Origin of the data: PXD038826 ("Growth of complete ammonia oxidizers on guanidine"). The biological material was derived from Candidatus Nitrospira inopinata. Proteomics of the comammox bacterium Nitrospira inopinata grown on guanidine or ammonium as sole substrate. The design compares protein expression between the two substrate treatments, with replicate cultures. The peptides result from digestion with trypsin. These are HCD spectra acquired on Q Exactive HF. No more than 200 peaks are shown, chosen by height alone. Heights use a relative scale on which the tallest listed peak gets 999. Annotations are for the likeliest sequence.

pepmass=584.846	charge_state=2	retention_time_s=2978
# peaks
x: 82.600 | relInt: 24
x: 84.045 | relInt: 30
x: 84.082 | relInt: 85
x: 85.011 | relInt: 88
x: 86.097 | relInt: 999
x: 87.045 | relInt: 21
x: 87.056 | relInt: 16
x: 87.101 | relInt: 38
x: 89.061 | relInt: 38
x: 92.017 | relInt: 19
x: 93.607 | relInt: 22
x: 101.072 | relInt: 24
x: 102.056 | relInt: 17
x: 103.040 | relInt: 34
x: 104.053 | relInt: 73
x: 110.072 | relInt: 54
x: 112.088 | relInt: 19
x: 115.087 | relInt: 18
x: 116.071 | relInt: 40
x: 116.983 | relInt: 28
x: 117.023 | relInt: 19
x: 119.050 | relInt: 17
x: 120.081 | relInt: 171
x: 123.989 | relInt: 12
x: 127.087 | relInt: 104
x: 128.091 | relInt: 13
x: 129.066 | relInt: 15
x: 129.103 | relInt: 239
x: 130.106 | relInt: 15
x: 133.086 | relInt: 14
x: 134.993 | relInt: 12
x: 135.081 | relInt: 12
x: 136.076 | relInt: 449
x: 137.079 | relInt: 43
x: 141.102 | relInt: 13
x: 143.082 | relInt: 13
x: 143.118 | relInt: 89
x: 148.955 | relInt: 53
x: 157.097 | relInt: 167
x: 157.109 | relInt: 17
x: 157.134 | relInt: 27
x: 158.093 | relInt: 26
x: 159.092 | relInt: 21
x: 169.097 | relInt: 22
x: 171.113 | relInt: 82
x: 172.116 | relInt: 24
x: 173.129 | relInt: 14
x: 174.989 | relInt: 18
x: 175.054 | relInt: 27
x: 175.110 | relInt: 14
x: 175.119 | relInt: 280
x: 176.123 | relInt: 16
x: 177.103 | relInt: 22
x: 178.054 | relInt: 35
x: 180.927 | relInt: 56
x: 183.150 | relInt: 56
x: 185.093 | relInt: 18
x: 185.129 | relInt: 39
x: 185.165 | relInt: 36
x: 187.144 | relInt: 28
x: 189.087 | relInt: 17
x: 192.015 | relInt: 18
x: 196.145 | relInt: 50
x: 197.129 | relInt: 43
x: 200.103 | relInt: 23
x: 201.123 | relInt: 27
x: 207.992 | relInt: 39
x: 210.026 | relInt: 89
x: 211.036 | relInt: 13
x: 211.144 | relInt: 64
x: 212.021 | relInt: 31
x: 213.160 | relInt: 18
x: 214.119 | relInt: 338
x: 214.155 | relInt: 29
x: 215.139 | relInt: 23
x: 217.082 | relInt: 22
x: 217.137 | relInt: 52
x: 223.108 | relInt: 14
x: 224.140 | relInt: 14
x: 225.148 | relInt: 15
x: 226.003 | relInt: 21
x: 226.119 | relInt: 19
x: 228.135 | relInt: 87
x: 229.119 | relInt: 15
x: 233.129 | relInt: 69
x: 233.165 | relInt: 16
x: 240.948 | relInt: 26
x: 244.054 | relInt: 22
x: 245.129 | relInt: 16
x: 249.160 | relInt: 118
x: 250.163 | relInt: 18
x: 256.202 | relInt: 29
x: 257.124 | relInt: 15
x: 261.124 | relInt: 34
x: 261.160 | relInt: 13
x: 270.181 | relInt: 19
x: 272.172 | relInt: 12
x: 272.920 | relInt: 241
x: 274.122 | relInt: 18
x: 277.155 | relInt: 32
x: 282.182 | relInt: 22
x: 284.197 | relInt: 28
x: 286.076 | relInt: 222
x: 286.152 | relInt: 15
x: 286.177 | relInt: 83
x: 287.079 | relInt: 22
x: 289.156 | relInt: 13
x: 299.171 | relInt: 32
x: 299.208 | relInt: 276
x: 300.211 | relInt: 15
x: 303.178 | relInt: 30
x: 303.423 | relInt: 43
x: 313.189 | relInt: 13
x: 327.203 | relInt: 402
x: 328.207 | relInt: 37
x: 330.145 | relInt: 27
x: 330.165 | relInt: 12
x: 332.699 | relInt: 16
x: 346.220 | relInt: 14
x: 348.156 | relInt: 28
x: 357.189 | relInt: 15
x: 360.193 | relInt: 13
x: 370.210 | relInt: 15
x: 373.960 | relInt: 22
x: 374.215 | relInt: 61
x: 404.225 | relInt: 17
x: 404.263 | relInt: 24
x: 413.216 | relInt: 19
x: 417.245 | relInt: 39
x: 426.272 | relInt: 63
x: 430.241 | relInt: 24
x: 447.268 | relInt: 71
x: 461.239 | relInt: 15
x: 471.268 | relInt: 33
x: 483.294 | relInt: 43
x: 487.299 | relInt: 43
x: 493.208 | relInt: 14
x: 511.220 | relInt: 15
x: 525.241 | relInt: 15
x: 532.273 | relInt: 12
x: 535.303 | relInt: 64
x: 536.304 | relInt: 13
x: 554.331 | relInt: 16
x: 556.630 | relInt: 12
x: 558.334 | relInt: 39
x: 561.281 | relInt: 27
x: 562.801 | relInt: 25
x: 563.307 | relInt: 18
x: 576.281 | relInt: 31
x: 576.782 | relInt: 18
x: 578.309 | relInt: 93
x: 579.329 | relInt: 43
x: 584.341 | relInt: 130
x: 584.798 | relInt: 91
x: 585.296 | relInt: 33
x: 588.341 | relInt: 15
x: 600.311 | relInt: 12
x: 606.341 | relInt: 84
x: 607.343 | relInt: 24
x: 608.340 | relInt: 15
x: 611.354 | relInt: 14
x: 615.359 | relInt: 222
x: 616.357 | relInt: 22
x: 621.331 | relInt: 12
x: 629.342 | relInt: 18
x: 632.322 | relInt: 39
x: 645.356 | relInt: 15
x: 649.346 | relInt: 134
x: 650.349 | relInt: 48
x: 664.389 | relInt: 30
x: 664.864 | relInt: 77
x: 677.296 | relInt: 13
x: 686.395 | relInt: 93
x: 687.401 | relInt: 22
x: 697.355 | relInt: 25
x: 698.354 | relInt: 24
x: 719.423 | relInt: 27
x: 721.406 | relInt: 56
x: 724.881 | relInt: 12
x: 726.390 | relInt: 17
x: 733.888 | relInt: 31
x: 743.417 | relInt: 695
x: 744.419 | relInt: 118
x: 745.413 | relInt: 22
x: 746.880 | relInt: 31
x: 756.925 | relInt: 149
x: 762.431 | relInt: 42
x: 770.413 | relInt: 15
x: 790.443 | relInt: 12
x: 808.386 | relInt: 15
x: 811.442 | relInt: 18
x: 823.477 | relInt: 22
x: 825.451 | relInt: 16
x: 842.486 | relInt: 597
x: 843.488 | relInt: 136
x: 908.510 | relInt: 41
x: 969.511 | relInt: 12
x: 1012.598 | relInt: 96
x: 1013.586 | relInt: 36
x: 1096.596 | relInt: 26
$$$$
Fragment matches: y1 +R = 175.119, y2 +Q = 303.178, y3 +A = 374.215, y4 +I = 487.299, y5 +A = 558.334, y6 +G = 615.359, y7 +A = 686.395, y8 +G = 743.417, y9 +V = 842.486, y11 +GI = 1012.598, b1 +(carb)-I = 157.097, b2 +G = 214.119, b3 +I = 327.203, b4 +V = 426.272, b5 +G = 483.294, b6 +A = 554.331, b7 +G = 611.354, y1-H2O = 157.109, y1-NH3 = 158.093, y2-NH3 = 286.152, y3-NH3 = 357.189, y8-NH3 = 726.390, a1 = 129.103, a3 = 299.208, internal GA = 129.066, internal GI-CO = 143.118, internal AI-CO = 157.134, internal GI = 171.113, internal AI = 185.129, internal IV-CO = 185.165, internal AQ = 200.103, internal IV = 213.160, internal VGA = 228.135, internal GAGA = 257.124, internal GIV = 270.181, internal IAQ = 313.189, immonium Q-NH3 = 84.045, immonium L/I = 86.097, immonium Q = 101.072, immonium R-NH3 = 112.088, immonium L/I M+1 = 87.101, a1 M+1 = 130.106, internal GI M+1 = 172.116, y1 M+1 = 176.123, a3 M+1 = 300.211, b3 M+1 = 328.207, y6 M+1 = 616.357, y7 M+1 = 687.401, y8 M+1 = 744.419, y9 M+1 = 843.488
Top candidate: (carb)-IGIVGAGAIAQR
Assignment confidence: 90%
Modifications: carbamylation on the N-terminus
Observed mass: 1167.677 Da
Stretches of unproven order: none